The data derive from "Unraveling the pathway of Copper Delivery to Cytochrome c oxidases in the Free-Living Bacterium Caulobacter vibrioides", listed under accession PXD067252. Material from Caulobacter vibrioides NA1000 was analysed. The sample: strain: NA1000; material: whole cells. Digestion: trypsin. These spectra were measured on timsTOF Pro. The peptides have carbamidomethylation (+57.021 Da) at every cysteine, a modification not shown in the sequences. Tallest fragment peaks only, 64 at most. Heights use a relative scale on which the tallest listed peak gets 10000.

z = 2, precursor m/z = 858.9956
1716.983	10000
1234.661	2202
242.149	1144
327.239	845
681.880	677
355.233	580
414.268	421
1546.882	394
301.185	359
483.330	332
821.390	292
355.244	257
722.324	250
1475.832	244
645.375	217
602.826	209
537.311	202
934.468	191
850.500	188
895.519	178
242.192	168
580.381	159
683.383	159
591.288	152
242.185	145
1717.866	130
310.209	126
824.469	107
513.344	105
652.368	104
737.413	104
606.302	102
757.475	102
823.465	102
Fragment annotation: y_3 at 301.185; y_4 at 414.268; y_5 at 513.344; y_7 at 757.475; y_12 at 1234.661; y_13++ at 681.880; y_14 at 1475.832; y_15 at 1546.882; b_3 at 242.149; b_4 at 355.233; b_5 at 483.330; b_6 at 580.381; b_9 at 823.465; b_11++ at 537.311; b_12++ at 602.826; b_13++ at 652.368; b_15++ at 737.413; a_4 at 327.239; p at 1716.983; internal PGADHI at 591.288; b_9 isotope at 824.469
Potential peptides: {"AVALKPGADHIMVIGPK": "99%"}
Molecular formula: C78H133N21O20S
Explained intensity: 89%
Cleavages seen: 12 of 16
From protein: Copper(I)-binding protein (CCNA_03617, A0A0H3CFF5)
Protein positions: 95-111
Protein's organism: Caulobacter vibrioides
Observed mass: 1715.977 Da